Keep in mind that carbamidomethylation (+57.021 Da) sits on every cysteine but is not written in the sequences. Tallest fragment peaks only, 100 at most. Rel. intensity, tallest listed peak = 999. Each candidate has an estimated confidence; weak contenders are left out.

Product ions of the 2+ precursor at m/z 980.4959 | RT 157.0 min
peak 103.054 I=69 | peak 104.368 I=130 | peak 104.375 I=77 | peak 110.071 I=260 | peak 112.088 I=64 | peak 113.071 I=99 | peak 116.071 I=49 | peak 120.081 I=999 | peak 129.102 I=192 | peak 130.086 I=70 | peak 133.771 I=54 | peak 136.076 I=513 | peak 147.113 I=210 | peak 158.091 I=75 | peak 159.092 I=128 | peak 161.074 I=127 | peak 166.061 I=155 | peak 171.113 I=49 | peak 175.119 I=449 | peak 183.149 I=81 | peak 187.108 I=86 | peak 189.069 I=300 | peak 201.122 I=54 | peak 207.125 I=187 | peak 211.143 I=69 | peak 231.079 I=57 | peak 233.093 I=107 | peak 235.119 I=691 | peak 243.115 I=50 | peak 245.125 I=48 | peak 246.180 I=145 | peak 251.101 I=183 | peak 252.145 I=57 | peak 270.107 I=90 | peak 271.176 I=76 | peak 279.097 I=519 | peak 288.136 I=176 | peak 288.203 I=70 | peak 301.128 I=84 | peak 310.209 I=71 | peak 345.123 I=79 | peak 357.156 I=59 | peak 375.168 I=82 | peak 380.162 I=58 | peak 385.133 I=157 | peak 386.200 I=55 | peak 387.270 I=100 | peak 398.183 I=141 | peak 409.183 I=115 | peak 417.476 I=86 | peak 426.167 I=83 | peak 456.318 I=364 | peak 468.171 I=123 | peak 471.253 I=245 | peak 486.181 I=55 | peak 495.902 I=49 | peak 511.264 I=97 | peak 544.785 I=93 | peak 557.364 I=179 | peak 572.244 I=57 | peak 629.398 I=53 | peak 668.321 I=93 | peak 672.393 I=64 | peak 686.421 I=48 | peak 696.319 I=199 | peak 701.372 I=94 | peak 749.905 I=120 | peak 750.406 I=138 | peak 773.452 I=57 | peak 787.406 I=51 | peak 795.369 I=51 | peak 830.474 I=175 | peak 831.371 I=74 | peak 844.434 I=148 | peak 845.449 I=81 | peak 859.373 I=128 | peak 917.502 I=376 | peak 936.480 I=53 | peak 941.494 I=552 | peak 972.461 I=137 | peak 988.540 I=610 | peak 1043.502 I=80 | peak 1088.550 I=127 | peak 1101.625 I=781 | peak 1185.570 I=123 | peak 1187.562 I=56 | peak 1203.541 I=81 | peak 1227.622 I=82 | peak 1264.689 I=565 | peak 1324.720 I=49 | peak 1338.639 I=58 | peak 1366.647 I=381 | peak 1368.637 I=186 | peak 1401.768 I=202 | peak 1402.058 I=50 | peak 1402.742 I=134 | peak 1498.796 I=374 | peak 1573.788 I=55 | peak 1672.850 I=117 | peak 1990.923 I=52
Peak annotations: 175.119 y1 | 288.203 y2 | 387.270 y3 | 629.398 y5 | 686.421 y6 | 773.452 y7 | 830.474 y8 | 917.502 y9 | 988.540 y10 | 1101.625 y11 | 1264.689 y12 | 1401.768 y13 | 701.372 y13++ | 1498.796 y14 | 749.905 y14++ | 1672.850 y16 | 189.069 b2 | 288.136 b3 | 375.168 b4 | 696.319 b7 | 859.373 b8 | 972.461 b9 | 1043.502 b10 | 1187.562 b12 | 158.091 y1-NH3 | 271.176 y2-NH3 | 357.156 b4-H2O | 161.074 a2 | 668.321 a7 | 171.113 int(GL) | 187.108 int(VS) | 207.125 int(PH-CO) | 235.119 int(PH) | 301.128 int(HY) | 398.183 int(PHY) | 409.183 int(SSPH) | 511.264 int(PHYL) | 110.071 immonium H | 112.088 immonium R-NH3 | 136.076 immonium Y | 750.406 y14++ isotope
Ranked matches:
#1 GMVSSPHYLASGSGLEVLR - strong, 90%
Chemical formula: C85H138N24O27S
Monoisotopic mass: 1958.9884 Da
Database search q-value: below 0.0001
Order not shown by the fragments: G1-M2, L15-E16

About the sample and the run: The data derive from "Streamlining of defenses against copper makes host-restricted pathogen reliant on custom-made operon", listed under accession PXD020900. This one is from Bordetella bronchiseptica. Conditions of this sample: material: cells; medium: Stainer-Scholte medium. The proteins had been digested by trypsin. Acquisition was done on Q Exactive.